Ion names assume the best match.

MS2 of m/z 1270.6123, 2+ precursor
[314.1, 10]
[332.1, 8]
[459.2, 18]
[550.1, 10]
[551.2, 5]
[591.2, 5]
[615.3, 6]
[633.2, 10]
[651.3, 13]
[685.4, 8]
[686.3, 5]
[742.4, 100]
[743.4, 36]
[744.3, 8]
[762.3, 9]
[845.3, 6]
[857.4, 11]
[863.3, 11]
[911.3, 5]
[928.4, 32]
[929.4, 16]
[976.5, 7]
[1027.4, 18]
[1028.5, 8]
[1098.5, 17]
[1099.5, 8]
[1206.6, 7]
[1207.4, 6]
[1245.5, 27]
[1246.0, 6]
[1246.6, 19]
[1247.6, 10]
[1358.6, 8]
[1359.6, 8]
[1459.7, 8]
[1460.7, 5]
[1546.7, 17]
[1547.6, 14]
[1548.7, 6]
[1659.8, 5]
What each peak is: 459.2 = y(4), 685.4 = y(6), 742.4 = y(7), 857.4 = y(8), 928.4 = y(9), 1027.4 = y(10), 1098.5 = y(11), 1245.5 = y(12), 1358.6 = y(13), 1459.7 = y(14), 1546.7 = y(15), 1659.8 = y(16), 332.1 = b(3), 550.1 = b(5), 651.3 = b(6), 911.3 = y(9)-NH3, 314.1 = b(3)-H2O, 633.2 = b(6)-H2O, 762.3 = b(7)-H2O, 863.3 = b(8)-H2O, 976.5 = b(9)-H2O, 743.4 = y(7) M+1, 929.4 = y(9) M+1, 1028.5 = y(10) M+1, 1099.5 = y(11) M+1, 1359.6 = y(13) M+1, 1460.7 = y(14) M+1, 1547.6 = y(15) M+1
Top candidate: DSEFATETISTIFAVADGPEGLNR, probability 99%
Calculated mass: 2539.2078 Da
Precursor error: +0.9 ppm
Backbone bonds with an ion: 15 of 23
Source protein: glutamate synthase (ferredoxin) (Tery_0466, Q119A1)
Location: 580-603
Neutral mass: 2539.210 Da

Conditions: This one is from Trichodesmium erythraeum IMS101. Experimental condition: strain: IMS101. Proteolytic enzyme: trypsin. Recorded on Orbitrap Fusion. MS2 resolution: low (0.5 m/z tolerance).